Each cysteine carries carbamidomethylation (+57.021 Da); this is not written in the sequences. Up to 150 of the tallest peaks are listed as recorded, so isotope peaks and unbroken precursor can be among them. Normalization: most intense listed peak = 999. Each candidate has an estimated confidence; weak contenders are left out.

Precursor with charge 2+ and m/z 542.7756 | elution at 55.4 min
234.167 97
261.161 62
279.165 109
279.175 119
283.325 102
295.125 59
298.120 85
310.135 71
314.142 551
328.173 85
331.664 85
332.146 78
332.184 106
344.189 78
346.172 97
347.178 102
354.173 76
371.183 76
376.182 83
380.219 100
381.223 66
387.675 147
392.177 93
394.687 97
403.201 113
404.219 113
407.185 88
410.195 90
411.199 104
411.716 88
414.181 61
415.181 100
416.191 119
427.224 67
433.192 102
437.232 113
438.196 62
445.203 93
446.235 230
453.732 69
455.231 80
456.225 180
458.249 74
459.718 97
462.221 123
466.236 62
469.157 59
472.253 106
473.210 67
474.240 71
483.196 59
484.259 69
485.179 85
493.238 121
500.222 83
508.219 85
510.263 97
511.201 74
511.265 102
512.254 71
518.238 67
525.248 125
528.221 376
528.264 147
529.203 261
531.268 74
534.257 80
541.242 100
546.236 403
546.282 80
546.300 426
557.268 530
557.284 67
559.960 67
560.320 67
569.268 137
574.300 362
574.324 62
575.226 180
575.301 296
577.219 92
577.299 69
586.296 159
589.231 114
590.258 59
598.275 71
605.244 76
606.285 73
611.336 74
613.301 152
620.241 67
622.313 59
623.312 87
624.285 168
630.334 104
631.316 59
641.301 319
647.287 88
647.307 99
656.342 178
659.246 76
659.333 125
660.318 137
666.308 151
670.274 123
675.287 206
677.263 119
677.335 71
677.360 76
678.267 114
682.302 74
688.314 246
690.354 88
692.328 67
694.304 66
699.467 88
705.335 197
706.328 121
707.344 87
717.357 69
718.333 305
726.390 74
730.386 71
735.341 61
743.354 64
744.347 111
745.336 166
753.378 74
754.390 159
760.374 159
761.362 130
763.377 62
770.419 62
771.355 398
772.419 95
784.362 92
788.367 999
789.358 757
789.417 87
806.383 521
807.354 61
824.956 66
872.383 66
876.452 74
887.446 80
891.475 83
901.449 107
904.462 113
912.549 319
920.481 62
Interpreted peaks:
- b2+, 261.161
- y2+, 279.175
- y3+, 380.219
- b4+, 446.235
- y4+, 511.265
- p-NH3++, 534.257
- a6+, 546.300
- b6-NH3+, 557.268
- b6+, 574.300
- b7-NH3+, 688.314
- b7+, 705.335
- b8-H2O+, 788.367
- b8-NH3+, 789.358
- b8+, 806.383
- b9-H2O+, 901.449
What it could be: {"FINAGAMTIF": "very low, 35%"}
Observed mass: 1083.537 Da

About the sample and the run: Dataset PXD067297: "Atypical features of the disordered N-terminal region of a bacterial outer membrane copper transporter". The material is from Caulobacter vibrioides NA1000. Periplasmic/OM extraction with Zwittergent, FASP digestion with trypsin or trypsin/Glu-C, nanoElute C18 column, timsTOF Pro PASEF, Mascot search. Experimental condition: strain: NA1000; medium: PYE. The digestion used trypsin. Measurements were performed with timsTOF Pro as the instrument.